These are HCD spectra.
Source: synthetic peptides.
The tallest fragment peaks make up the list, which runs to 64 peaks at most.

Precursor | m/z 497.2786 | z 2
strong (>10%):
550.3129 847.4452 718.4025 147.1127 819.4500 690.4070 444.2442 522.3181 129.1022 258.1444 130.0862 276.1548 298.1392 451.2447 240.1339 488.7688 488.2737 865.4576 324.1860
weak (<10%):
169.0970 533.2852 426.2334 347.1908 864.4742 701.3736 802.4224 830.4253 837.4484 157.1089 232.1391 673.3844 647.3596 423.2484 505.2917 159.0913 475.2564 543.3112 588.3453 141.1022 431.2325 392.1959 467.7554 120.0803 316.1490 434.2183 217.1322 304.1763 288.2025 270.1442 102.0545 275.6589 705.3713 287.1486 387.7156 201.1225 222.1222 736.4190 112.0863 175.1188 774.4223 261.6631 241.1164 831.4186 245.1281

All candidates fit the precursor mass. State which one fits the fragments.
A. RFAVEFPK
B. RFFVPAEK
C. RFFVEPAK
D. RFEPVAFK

B = RFFVPAEK. b and y ions with a match: 4 for A, 14 for B, 9 for C and 4 for D.

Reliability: 99%
Fragment assignments:
* 550.31 = b4
* 847.45 = b7
* 718.40 = b6
* 147.11 = y1
* 819.45 = a7
* 690.41 = a6
* 444.24 = y4
* 522.32 = a4
* 129.10 = y1-H2O
* 258.14 = y2-H2O
* 130.09 = y1-NH3
* 276.15 = y2
* 298.14 = int PAE
* 451.24 = b3
* 488.77 = p-NH3++
* 488.27 = p-H2O++
* 324.19 = b5++
* 169.10 = int PA
* 533.29 = b4-NH3
* 426.23 = y4-H2O
* 347.19 = y3
* 701.37 = b6-NH3
* 830.43 = b7-NH3
* 837.45 = y7
* 647.36 = b5
* 423.25 = a3
* 543.31 = y5
* 141.10 = int PA-CO
* 120.08 = F immonium
* 434.22 = b3-NH3
* 304.18 = b2
* 102.05 = E immonium
* 275.66 = b4++
* 287.15 = b2-NH3
* 112.09 = R-NH3 immonium